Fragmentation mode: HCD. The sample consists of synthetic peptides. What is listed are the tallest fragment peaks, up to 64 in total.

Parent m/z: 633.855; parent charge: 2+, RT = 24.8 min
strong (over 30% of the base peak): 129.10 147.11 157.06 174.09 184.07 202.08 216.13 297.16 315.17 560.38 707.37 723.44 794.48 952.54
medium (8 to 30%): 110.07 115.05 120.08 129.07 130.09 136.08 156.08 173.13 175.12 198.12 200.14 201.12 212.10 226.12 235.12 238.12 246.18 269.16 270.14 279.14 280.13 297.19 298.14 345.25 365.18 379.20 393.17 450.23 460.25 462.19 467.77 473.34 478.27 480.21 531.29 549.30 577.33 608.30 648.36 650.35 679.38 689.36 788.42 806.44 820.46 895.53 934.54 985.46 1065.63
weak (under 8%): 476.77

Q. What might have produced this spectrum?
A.
* NSLGTAYSKVVK (secure, 99%)

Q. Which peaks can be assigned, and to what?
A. 129.10 (y1-18), 130.09 (y1-17), 136.08 (immonium Y), 147.11 (y1), 173.13 (SL-28 internal), 174.09 (a2), 184.07 (b2-18), 198.12 (SK-18 internal), 201.12 (SL internal), 202.08 (b2), 216.13 (SK internal), 246.18 (y2), 297.16 (b3-18), 298.14 (b3-17), 315.17 (b3), 345.25 (y3), 379.20 (YSK internal), 393.17 (GTAY internal), 450.23 (AYSK internal), 467.77 (y9-18^2+), 473.34 (y4), 476.77 (y9^2+), 478.27 (YSKV internal), 560.38 (y5), 723.44 (y6), 794.48 (y7), 895.53 (y8), 934.54 (y9-18), 952.54 (y9), 1065.63 (y10)

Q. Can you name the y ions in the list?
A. y1, y2, y3, y4, y5, y6, y7, y8, y9 and y10.

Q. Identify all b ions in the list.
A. b2 and b3.

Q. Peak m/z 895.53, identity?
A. What appears at m/z 895.53 is y8, namely the last 8 residues (TAYSKVVK), charge 1+.